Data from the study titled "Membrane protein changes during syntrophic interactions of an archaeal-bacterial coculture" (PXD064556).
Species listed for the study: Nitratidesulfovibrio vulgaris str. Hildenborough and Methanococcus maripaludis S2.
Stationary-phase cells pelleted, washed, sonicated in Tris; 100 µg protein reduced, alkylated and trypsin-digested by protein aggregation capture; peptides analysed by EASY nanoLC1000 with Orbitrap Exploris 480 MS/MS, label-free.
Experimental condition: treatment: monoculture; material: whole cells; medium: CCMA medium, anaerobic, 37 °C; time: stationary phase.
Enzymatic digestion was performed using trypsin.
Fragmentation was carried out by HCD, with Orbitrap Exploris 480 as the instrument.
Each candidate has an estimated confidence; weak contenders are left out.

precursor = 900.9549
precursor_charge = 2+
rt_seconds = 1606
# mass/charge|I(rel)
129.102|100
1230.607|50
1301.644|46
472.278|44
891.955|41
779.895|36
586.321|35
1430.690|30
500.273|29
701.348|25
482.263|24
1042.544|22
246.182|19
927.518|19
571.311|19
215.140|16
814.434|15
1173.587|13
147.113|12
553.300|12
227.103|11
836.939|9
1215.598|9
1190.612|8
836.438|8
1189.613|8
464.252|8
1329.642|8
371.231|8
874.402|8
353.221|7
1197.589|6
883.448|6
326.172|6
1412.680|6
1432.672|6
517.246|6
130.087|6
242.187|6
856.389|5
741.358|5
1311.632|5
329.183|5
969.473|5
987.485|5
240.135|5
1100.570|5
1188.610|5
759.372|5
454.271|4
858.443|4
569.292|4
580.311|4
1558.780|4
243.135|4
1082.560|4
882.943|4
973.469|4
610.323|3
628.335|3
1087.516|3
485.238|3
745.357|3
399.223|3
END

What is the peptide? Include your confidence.
ELKEAGMDLIDNPEVK
Match confidence: 99%

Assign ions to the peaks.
{"129.102": "y1-H2O", "1230.607": "y11", "1301.644": "y12", "472.278": "y4", "891.955": "parent-H2O^2", "779.895": "y14^2", "586.321": "y5", "1430.690": "y13", "500.273": "b4", "701.348": "y6", "482.263": "b4-H2O", "1042.544": "y9", "246.182": "y2", "927.518": "y8", "571.311": "b5", "215.140": "a2", "814.434": "y7", "1173.587": "y10", "147.113": "y1", "553.300": "b5-H2O", "227.103": "int(PE)", "836.939": "y15^2+i", "1215.598": "b11", "836.438": "y15^2", "1329.642": "b12", "371.231": "b3", "874.402": "b8", "353.221": "b3-H2O", "1197.589": "b11-H2O", "326.172": "int(PEV)", "1412.680": "y13-H2O", "130.087": "y1-NH3", "242.187": "int(LK)", "856.389": "b8-H2O", "741.358": "b7-H2O", "1311.632": "b12-H2O", "329.183": "int(KEA)", "969.473": "b9-H2O", "987.485": "b9", "1100.570": "b10", "759.372": "b7", "454.271": "y4-H2O", "569.292": "y5-NH3", "1558.780": "y14", "243.135": "b2", "1082.560": "b10-H2O", "610.323": "b6-H2O", "628.335": "b6", "485.238": "b9-H2O^2"}